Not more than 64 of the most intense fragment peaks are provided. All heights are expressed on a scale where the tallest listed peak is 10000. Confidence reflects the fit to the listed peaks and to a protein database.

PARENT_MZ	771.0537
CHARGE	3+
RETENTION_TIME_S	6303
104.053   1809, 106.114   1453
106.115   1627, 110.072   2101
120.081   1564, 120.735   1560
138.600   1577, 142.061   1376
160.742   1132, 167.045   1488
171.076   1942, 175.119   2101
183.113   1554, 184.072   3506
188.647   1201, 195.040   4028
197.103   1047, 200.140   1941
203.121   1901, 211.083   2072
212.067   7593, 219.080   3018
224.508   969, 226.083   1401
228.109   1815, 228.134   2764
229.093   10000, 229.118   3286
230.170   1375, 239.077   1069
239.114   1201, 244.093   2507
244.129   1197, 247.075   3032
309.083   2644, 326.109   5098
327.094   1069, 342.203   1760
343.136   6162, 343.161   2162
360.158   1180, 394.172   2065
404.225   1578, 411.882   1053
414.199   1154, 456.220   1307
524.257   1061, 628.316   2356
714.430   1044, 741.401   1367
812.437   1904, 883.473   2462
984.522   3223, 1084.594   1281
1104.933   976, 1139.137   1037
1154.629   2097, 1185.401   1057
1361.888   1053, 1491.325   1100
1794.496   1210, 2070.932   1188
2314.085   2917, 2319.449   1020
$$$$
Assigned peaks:
175.12 → y1+ +R
404.23 → y4+ +TGA
628.32 → y6+ +SH
741.40 → y7+ +L
812.44 → y8+ +A
883.47 → y9+ +A
984.52 → y10+ +T
1154.63 → y12+ +AV
229.09 → b2+ +NN
343.14 → b3+ +N
456.22 → b4+ +I
524.26 → y5-NH3+
211.08 → b2-H2O+
212.07 → b2-NH3+
326.11 → b3-NH3+
200.14 → internal NI-CO
219.08 → internal DM-CO
228.13 → internal NI
229.12 → internal ID
239.11 → internal HT
244.09 → internal QD
244.13 → internal TAA
247.08 → internal DM
342.20 → internal IID
343.16 → internal VQD
360.16 → internal IDM
414.20 → internal VQDA
104.05 → imm(M)
110.07 → imm(H)
Interpretation: NNNIIDMVQDAVTAALSHTGAR - high, 99%
Mods: none | Calculated mass: 2310.1386 Da | Precursor mass error: +0.3 ppm | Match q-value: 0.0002 | Residues the ladder does not order: I5-D10, A11-V12, S17-H18, T19-A21

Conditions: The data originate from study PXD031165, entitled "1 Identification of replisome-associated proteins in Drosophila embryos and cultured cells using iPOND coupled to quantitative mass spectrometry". Sample: Drosophila melanogaster. Recorded for this sample: material: whole embryos; time: 3-5 h after egg laying (post-MZT); extract: iPOND streptavidin pull-down of EdU-labelled nascent chromatin; multiplexed conditions: EdU pulse and thymidine chase replicates. Digestion was done with trypsin. Fragmentation | HCD.